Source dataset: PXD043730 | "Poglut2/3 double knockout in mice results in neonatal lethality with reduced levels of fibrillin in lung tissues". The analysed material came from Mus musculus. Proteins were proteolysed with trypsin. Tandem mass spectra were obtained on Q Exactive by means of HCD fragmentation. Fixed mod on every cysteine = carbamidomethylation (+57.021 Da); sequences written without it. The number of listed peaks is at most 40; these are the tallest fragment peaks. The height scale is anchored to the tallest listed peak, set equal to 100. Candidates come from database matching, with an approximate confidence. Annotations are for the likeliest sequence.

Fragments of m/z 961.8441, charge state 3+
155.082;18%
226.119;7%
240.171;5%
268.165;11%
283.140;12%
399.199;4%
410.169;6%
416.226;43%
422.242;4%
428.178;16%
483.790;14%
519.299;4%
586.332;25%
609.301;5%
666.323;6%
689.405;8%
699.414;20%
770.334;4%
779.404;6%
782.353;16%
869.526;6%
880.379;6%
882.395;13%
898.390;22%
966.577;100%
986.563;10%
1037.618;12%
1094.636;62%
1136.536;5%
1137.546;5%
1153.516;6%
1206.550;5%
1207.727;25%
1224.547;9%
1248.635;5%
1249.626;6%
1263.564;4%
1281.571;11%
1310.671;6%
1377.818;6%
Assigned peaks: y4 416.226 | y6 +GL 586.332 | y7 +L 699.414 | y9 +GI 869.526 | y10 +P 966.577 | y10^2+ 483.790 | y11 +A 1037.618 | y12 +G 1094.636 | y13 +L 1207.727 | y15 +GL 1377.818 | y15^2+ 689.405 | b2 +GP 155.082 | b5 +SGE 428.178 | b9 770.334 | b11 +GA 898.390 | b14 +PGT 1153.516 | b15 +A 1224.547 | b16 +G 1281.571 | y4-NH3 399.199 | b5-H2O 410.169 | b11-H2O 880.379 | b15-H2O 1206.550 | b16-H2O 1263.564 | internal PQ 226.119 | internal PGI 268.165 | internal GPQ 283.140
Peptide call: GPSGEP(ox)GTAGAPGTAGPQGLLGAPGILGLPGSR (likely)